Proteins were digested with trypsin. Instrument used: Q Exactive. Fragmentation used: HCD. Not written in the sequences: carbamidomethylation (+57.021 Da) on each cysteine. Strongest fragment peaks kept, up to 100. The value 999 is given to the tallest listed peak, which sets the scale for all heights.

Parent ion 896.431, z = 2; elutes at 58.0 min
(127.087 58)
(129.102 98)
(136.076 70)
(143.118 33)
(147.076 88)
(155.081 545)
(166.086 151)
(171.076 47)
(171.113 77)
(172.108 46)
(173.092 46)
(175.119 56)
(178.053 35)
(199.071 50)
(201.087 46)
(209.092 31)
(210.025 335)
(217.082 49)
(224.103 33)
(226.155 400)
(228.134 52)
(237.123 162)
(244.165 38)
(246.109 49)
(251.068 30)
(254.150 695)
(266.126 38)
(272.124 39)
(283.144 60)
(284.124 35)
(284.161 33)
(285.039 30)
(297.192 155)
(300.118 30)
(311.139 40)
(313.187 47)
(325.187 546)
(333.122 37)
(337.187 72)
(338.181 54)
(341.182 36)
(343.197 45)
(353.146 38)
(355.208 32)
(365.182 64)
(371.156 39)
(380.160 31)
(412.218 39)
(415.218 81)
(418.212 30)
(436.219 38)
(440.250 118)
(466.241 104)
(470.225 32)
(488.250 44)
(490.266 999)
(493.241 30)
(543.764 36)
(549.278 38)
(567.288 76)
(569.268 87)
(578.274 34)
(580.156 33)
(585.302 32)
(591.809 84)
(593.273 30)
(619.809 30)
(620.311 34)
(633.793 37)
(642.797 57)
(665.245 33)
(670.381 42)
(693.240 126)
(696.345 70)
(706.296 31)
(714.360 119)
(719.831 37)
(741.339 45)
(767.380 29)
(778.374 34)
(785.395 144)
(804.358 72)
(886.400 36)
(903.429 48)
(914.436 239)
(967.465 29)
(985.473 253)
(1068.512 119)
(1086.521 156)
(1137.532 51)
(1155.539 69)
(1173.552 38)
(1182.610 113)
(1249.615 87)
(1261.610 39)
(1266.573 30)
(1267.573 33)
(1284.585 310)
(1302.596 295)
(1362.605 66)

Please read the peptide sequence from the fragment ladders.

The precursor m/z of 896.431 at charge 2+ translates to a neutral mass of 1790.847 Da.

y ladder, read from the C-terminal end, beginning with water plus a proton (19.018):
y1 166.086: +147.068 = F
y2 237.123: +71.037 = A
y 490.266: +253.143 = a mass that would fit P + R
Last y ion to MH+: 1301.59 = residues left unassigned

With a proton (1.007) as the starting point, the b ladder from the N-terminus reads:
b 338.181: +337.174 = residues left unassigned
b 466.241: +128.060 = Q
b 567.288: +101.047 = T
b 714.360: +147.072 = F
b 785.395: +71.035 = A
b 914.436: +129.041 = E
b 985.473: +71.037 = A
b 1086.521: +101.048 = T
b 1173.552: +87.031 = S
b 1302.596: +129.044 = E

That gives [gap 337.174]QTFAEATSE[gap 253.143]AF; these steps do not settle the rest.

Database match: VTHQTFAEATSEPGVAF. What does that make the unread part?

VTH weighs 337.175, for the gap of 337.174.
PGV weighs 253.143, for the gap of 253.143.
Calculated mass 1790.848 Da; observed 1790.847 Da.

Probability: 99%
Fragment ions: 166.09 y1, 237.12 y2, 490.27 y5, 338.18 b3, 466.24 b4, 567.29 b5, 714.36 b6, 785.40 b7, 914.44 b8, 985.47 b9, 493.24 b9++, 1086.52 b10, 543.76 b10++, 1173.55 b11, 1302.60 b12, 778.37 b15++, 549.28 b5-H2O, 696.35 b6-H2O, 767.38 b7-H2O, 967.47 b9-H2O, 1068.51 b10-H2O, 1155.54 b11-H2O, 578.27 b11-H2O++, 1284.59 b12-H2O, 642.80 b12-H2O++, 719.83 b14-H2O++, 228.13 int. GVA, 254.15 int. PGV, 272.12 int. AEA, 284.12 int. EPG, 325.19 int. PGVA, 371.16 int. SEPG